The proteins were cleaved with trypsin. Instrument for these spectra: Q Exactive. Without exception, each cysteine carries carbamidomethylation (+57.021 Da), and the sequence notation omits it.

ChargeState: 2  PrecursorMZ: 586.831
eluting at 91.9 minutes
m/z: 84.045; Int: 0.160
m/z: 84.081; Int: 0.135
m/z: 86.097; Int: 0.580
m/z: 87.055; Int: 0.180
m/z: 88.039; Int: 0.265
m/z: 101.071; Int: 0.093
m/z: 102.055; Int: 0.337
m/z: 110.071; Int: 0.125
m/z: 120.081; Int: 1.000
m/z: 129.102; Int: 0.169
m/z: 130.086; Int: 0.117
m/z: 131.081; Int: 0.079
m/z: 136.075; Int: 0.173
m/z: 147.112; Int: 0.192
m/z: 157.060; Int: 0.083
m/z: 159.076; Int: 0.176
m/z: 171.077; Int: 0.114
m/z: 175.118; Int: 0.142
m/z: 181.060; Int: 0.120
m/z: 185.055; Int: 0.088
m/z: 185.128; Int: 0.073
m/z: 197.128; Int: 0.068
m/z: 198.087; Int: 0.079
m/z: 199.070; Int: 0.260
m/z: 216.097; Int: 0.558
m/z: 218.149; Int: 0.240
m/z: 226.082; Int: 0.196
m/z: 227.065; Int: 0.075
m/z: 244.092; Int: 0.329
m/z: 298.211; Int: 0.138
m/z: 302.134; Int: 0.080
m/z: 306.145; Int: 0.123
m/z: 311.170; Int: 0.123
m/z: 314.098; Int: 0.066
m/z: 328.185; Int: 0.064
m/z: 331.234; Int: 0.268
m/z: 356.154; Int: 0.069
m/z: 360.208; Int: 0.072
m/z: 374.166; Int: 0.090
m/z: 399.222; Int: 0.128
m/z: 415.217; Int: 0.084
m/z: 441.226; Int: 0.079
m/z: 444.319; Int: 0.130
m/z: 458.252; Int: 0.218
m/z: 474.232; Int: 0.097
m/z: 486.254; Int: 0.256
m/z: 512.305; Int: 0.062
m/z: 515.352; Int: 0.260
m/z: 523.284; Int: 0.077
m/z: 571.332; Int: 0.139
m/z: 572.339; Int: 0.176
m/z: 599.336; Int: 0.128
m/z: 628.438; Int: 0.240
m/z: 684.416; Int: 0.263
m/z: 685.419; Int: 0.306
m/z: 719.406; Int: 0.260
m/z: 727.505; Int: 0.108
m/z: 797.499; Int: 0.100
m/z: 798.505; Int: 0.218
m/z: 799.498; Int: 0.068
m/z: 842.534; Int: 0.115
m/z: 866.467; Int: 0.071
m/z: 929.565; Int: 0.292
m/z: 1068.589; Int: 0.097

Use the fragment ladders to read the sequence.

The precursor has m/z 586.831 and charge 2+, which gives a neutral mass of 1171.647 Da.

y series, C-terminal end first, starting from the mass of water plus a proton (19.018):
y1 147.112: +128.094 = K
y2 218.149: +71.037 = A
y3 331.234: +113.085 = L/I
y4 444.319: +113.085 = L/I
y5 515.352: +71.033 = A
y6 628.438: +113.086 = L/I
y7 727.505: +99.067 = V
y8 842.534: +115.029 = D
y9 929.565: +87.031 = S
Subtract the last y ion from the whole peptide (MH+): 243.09 = a mass that would fit D + Q, or E + N, or G + W

Sequence with mass gaps: <gap 243.09>SDVLALLAK. L = Leu or Ile.

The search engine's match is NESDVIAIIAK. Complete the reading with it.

243.09: NE, 243.086 by calculation
Total: 1171.645 Da calculated, 1171.647 Da from the precursor.

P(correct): 99%
Peaks accounted for: immonium E-18 = 84.045; immonium K-17 = 84.081; immonium L/I = 86.097; a1 = 87.055; immonium D = 88.039; immonium E = 102.055; y1-18 = 129.102; y1-17 = 130.086; y1 = 147.112; a2 = 216.097; y2 = 218.149; b2-18 = 226.082; b2-17 = 227.065; b2 = 244.092; int IAI = 298.211; int SDV = 302.134; b3-17 = 314.098; int DVI = 328.185; y3 = 331.234; int DVIA = 399.222; int SDVI = 415.217; y4 = 444.319; y5 = 515.352; y6 = 628.438; y7 = 727.505; y8 = 842.534; y9 = 929.565